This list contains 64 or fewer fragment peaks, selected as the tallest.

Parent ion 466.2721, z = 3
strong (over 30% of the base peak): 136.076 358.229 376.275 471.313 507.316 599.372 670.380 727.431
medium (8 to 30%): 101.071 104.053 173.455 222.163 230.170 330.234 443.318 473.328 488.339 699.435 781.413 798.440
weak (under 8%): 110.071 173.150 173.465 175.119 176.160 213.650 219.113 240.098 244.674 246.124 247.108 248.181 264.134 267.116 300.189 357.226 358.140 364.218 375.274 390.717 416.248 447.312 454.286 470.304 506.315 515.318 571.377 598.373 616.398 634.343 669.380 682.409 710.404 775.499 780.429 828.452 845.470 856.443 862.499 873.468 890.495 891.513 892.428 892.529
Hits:
* [+229.1629]-QIQQYMK[+229.1629] 0.99
Mods: a TMT 6/10/11-plex tag on the N-terminus and a TMT 6/10/11-plex tag on K7 | Calculated monoisotopic mass: 1395.7950 Da | Error: -0.4 ppm | Explained intensity: 77% | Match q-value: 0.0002 | Species: Homo sapiens | Measured neutral mass: 1395.794 Da
Fragment matches:
mz,ion
376.275,y1 +K[+229.1629]
507.316,y2 +M
670.380,y3 +Y
798.440,y4 +Q
358.229,b1 +[+229.1629]-Q
471.313,b2 +I
599.372,b3 +Q
727.431,b4 +Q
890.495,b5 +Y
780.429,y4-H2O
781.413,y4-NH3
454.286,b2-NH3
710.404,b4-NH3
873.468,b5-NH3
330.234,a1
443.318,a2
571.377,a3
699.435,a4
862.499,a5
101.071,imm. Q
104.053,imm. M
136.076,imm. Y
230.170,cleaved tag

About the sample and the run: Sample origin: Homo sapiens. Sample conditions: material: sperm from semen; clinical group: normal. The enzyme used for digestion was trypsin. The measurements used Orbitrap Fusion as the mass spectrometer and HCD for fragmentation.